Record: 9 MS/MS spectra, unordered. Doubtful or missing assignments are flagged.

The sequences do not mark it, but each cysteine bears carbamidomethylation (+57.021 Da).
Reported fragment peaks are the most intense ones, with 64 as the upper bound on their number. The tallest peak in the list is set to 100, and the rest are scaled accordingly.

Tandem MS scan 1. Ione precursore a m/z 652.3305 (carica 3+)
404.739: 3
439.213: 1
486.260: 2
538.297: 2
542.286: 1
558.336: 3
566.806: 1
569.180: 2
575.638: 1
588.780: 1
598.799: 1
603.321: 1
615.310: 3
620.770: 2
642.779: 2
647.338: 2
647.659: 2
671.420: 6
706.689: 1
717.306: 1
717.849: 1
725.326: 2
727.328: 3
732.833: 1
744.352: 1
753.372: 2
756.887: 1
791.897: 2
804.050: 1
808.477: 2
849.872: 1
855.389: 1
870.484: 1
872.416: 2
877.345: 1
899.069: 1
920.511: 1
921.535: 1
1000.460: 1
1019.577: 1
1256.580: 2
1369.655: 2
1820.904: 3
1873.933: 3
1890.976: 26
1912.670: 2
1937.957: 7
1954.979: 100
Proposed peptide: RSELEEQQM[+15.9949]HLNVGLR
Assignment confidence: very strong, 99%
Fragment annotation: {"558.336": "y5", "671.420": "y6", "808.477": "y7", "404.739": "y7++", "542.286": "y9++", "791.897": "y13++", "486.260": "b4", "615.310": "b5", "744.352": "b6", "872.416": "b7", "1000.460": "b8", "642.779": "b10++", "1019.577": "y9-CH4SO", "727.328": "b6-NH3", "855.389": "b7-NH3", "1954.979": "precursor"}

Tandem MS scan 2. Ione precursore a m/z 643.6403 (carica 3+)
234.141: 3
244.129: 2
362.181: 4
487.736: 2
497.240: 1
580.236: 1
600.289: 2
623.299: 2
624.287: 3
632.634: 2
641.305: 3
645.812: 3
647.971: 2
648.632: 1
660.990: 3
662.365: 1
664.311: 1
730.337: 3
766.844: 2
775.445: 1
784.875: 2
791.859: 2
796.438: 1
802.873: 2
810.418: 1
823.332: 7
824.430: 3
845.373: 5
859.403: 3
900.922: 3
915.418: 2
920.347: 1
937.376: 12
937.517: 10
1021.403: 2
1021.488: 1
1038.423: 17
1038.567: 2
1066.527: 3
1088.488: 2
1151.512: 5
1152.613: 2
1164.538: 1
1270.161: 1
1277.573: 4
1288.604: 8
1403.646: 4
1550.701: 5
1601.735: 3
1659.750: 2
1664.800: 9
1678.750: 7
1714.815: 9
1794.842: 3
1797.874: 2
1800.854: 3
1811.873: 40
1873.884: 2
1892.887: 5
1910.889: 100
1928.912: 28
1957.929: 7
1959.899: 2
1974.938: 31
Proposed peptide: QHLFDLSDKDSFFDSK
Assignment confidence: strong, 90%
Fragment annotation: {"234.141": "y2", "730.337": "y6", "845.373": "y7", "1088.488": "y9", "1288.604": "y11", "1403.646": "y12", "1550.701": "y13", "1800.854": "y15", "900.922": "y15++", "641.305": "b5", "600.289": "b10++", "766.844": "y13-H2O++", "362.181": "b3-NH3", "623.299": "b5-H2O", "624.287": "b5-NH3", "1066.527": "b9-H2O", "1678.750": "b14-NH3", "1928.912": "precursor"}

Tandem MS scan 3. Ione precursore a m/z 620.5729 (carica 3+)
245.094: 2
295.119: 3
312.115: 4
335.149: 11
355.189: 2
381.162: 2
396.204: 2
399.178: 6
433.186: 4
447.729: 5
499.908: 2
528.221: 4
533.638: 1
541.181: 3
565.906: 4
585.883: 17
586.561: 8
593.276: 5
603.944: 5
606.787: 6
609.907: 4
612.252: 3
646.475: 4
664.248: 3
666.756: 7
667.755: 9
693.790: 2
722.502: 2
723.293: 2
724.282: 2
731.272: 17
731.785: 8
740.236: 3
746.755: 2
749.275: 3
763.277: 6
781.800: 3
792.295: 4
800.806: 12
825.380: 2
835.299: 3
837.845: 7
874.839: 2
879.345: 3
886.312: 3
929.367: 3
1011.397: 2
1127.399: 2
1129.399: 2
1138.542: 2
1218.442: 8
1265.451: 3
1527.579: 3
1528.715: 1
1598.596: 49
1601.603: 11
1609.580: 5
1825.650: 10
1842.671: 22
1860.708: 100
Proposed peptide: NFHENCYRCEDCR
Assignment confidence: strong, 90%
Fragment annotation: {"335.149": "y2", "1218.442": "y8", "666.756": "y9++", "731.272": "y10++", "1598.596": "y11", "399.178": "b3", "528.221": "b4", "763.277": "b11++", "245.094": "b2-NH3", "381.162": "b3-H2O", "541.181": "int. HENC"}

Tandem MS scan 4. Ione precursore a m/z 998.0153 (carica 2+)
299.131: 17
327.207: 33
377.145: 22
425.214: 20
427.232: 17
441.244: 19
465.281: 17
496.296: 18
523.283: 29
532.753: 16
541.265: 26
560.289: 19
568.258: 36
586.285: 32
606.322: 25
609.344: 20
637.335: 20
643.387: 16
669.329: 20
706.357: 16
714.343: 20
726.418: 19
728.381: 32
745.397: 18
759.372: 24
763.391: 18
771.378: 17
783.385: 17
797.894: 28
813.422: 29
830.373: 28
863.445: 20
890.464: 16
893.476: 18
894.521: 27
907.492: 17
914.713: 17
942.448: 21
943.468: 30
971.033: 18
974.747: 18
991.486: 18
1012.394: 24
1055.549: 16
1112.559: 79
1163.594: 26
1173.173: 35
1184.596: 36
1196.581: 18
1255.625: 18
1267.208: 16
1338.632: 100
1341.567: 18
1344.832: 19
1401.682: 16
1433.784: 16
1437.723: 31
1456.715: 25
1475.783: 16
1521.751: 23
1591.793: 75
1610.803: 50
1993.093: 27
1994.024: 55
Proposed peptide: INVNVNSAAGLLDQFYEK
Assignment confidence: strong, 90%
Fragment annotation: {"586.285": "y4", "714.343": "y5", "942.448": "y7", "1112.559": "y9", "441.244": "b4", "523.283": "b5-NH3", "637.335": "b6-NH3"}

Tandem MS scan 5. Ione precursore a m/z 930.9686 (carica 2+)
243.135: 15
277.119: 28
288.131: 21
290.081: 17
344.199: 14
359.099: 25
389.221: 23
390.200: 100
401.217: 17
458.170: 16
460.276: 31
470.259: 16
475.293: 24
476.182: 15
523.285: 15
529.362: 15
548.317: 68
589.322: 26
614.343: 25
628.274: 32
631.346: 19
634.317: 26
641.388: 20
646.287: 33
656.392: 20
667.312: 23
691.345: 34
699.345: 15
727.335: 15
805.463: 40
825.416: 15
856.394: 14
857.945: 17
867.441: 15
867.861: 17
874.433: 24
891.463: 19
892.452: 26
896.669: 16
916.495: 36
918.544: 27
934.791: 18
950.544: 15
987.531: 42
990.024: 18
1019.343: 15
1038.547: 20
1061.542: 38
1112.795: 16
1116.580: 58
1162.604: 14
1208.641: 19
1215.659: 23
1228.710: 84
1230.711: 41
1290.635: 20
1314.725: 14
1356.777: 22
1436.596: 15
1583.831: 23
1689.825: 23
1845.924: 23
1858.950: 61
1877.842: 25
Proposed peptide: GLCESVVEADLVEALEK
Assignment confidence: strong, 90%
Fragment annotation: {"460.276": "y4", "589.322": "y5", "916.495": "y8", "987.531": "y9", "1116.580": "y10", "1215.659": "y11", "1314.725": "y12", "646.287": "b6", "628.274": "b6-H2O", "727.335": "b7-H2O", "856.394": "b8-H2O"}

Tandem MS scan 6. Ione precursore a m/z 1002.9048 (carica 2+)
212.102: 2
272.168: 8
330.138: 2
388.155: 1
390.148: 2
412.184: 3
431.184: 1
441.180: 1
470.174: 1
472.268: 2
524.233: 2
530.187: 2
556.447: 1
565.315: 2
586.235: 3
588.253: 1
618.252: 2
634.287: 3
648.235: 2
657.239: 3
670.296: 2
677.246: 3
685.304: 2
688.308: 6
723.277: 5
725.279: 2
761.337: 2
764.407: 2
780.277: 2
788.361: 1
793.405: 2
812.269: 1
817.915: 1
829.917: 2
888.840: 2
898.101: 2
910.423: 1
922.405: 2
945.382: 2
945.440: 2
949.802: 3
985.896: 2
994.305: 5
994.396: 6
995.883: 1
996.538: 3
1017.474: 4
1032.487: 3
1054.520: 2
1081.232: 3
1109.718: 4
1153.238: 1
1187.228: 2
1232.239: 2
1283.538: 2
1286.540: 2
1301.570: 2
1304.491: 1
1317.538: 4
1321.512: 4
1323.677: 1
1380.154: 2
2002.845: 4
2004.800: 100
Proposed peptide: NPDGDSHGPWCYTMDPR
Assignment confidence: strong, 90%
Fragment annotation: {"272.168": "y2", "212.102": "b2", "723.277": "b7", "780.277": "b8", "888.840": "y15-NH3++", "994.396": "precursor-NH3++", "2004.800": "precursor"}

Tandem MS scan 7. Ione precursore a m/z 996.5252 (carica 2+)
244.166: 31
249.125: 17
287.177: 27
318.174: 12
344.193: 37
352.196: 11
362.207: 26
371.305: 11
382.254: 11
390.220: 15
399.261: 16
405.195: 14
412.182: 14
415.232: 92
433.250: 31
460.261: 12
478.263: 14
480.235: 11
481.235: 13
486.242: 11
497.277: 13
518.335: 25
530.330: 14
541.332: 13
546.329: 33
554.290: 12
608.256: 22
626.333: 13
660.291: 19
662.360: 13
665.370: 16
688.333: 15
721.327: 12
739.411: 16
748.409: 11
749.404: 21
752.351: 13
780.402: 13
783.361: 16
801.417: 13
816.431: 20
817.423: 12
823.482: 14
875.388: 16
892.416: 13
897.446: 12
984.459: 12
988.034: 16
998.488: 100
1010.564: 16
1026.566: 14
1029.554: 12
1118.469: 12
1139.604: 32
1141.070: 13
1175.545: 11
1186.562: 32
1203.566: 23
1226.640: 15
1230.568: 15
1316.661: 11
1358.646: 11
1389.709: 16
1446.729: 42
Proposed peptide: LFTAIGYSESTHNLTLPK
Assignment confidence: strong, 90%
Fragment annotation: {"244.166": "y2", "1010.564": "y9", "1139.604": "y10", "1226.640": "y11", "1389.709": "y12", "1446.729": "y13", "780.402": "y14++", "362.207": "b3", "433.250": "b4", "546.329": "b5", "497.277": "y9-NH3++", "344.193": "b3-H2O", "415.232": "b4-H2O", "748.409": "b7-H2O", "518.335": "a5"}

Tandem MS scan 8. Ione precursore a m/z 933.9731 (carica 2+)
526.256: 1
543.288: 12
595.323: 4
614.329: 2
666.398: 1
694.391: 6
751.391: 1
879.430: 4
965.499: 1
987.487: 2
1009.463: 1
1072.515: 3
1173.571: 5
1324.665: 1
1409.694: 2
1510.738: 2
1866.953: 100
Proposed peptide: LGSVTHVTSFSHAPPSSR
Assignment confidence: strong, 90%
Fragment annotation: {"543.288": "y5", "614.329": "y6", "751.391": "y7", "1072.515": "y10", "1173.571": "y11", "1409.694": "y13", "1510.738": "y14", "595.323": "b6", "694.391": "b7", "1324.665": "b13", "526.256": "y5-NH3", "666.398": "a7", "1866.953": "precursor"}

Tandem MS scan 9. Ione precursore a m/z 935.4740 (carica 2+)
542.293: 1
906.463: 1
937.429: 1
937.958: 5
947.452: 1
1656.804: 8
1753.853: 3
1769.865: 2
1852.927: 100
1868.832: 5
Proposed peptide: no peptide assigned

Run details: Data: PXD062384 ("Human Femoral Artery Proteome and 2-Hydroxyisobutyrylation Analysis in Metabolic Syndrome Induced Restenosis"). The sample was obtained from Homo sapiens. Proteolysis: trypsin. Mass spectrometer: timsTOF Pro. Charge deconvolution was applied to those fragments whose charge was readable.